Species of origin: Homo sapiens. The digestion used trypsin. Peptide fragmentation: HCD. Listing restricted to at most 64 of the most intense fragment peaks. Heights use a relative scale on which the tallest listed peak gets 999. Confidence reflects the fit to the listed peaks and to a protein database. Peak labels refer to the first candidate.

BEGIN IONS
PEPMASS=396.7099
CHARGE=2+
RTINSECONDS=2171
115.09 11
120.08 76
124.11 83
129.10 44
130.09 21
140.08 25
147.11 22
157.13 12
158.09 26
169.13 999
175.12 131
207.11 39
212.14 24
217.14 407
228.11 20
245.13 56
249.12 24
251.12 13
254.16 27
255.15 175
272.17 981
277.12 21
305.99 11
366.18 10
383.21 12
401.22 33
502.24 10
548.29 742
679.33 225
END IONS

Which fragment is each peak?
- 175.12: y(1)
- 272.17: y(2)
- 401.22: y(3)
- 548.29: y(4)
- 679.33: y(5)
- 245.13: b(2)
- 158.09: y(1)-NH3
- 254.16: y(2)-H2O
- 255.15: y(2)-NH3
- 383.21: y(3)-H2O
- 217.14: a(2)
- 249.12: internal FE-CO
- 277.12: internal FE
- 120.08: immonium F

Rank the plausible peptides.
LMFEPR
Posterior probability: 99%
Competing matches: none found

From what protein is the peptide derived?
Trans-3-hydroxy-L-proline dehydratase (L3HYPDH, Q96EM0), residues 65 to 70.

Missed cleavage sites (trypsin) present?
None.

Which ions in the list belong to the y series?
y1, y2, y3, y4 and y5.

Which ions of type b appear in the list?
b2.